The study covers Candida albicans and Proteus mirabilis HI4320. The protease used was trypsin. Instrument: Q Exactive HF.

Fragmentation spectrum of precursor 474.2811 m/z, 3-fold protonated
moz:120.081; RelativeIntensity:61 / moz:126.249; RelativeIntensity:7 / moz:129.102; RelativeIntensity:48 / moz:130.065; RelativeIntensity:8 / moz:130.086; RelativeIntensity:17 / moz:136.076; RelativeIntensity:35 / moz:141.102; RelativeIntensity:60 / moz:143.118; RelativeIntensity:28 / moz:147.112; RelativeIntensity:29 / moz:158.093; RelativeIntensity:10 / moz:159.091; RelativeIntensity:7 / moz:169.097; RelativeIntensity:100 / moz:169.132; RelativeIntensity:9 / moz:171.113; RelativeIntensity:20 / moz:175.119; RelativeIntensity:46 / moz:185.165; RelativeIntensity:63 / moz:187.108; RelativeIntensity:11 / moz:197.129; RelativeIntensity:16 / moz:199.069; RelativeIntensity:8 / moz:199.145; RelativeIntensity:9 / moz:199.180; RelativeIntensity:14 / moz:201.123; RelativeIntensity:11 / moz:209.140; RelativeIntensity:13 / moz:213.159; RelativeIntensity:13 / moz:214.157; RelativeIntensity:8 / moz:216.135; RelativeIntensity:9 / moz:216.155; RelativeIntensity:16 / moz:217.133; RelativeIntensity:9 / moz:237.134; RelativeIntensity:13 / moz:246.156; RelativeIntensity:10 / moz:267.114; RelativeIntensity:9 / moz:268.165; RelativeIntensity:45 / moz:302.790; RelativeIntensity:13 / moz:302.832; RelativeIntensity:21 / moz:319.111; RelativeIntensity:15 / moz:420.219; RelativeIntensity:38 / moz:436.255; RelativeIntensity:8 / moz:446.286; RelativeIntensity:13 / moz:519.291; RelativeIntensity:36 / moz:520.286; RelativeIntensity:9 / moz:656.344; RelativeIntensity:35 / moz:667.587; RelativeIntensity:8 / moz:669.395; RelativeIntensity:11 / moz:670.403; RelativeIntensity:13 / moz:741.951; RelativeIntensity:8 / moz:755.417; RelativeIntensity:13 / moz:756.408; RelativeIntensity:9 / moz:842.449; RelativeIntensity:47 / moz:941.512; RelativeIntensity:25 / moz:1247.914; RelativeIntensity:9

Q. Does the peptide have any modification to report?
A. Modifications to report: none.

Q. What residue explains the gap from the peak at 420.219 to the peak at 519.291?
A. gap=99.072; residue=valine (V); residue mass=99.068

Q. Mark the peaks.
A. 175.119 [y1 +R], 420.219 [y4 +SGT], 519.291 [y5 +V], 656.344 [y6 +H], 755.417 [y7 +V], 842.449 [y8 +S], 941.512 [y9 +V], 213.159 [b2 +VL], 158.093 [y1-NH3], 185.165 [a2], 268.165 [internal PAV]

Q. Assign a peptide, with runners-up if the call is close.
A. VLPAVVSVHVSGTR - 0.99

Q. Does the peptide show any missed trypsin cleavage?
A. Missed sites: 0.

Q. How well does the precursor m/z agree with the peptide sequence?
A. theoretical_mz=474.2805; error=+1.2 ppm.